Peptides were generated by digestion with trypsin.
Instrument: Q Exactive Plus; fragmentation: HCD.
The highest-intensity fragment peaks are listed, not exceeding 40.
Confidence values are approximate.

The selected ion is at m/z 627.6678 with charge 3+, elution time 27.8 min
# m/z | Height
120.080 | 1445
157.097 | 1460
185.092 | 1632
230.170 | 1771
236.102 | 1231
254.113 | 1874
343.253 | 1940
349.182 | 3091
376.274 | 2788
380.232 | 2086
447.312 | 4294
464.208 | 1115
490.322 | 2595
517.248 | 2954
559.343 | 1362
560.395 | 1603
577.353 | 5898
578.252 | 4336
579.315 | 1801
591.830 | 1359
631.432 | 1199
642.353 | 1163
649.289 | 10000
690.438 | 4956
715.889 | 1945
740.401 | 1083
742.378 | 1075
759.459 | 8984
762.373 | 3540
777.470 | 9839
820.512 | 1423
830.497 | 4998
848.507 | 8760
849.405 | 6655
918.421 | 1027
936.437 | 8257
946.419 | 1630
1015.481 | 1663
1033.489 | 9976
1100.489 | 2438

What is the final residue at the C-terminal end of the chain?
R (arginine).

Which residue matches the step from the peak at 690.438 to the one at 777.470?
The observed gap, 87.032, agrees with the residue mass of serine (S), 87.032.

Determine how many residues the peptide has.
16 residues.

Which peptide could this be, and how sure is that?
* (tmt)-IFSLSAPSSLANDSSR [99%]

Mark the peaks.
mz,ion
120.080,immonium F
157.097,int PS-28
185.092,int PS
230.170,whole tag
343.253,b1
349.182,y3
464.208,y4
490.322,b2
517.248,y10(2+)
559.343,b3-18
577.353,b3
578.252,y5
649.289,y6
690.438,b4
759.459,b5-18
762.373,y7
777.470,b5
820.512,a6
830.497,b6-18
848.507,b6
849.405,y8
918.421,y9-18
936.437,y9
1015.481,y10-18
1033.489,y10

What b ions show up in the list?
b1, b2, b3, b4, b5 and b6.

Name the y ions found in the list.
y3, y4, y5, y6, y7, y8, y9 and y10.

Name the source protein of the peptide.
ABC transporter domain-containing protein (CTHT_0043490, G0S8U8, Chaetomium thermophilum), residues 1232 to 1247.

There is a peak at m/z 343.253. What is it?
The annotation at m/z 343.253 is b1, which stands for the first residue (I), charge 1+.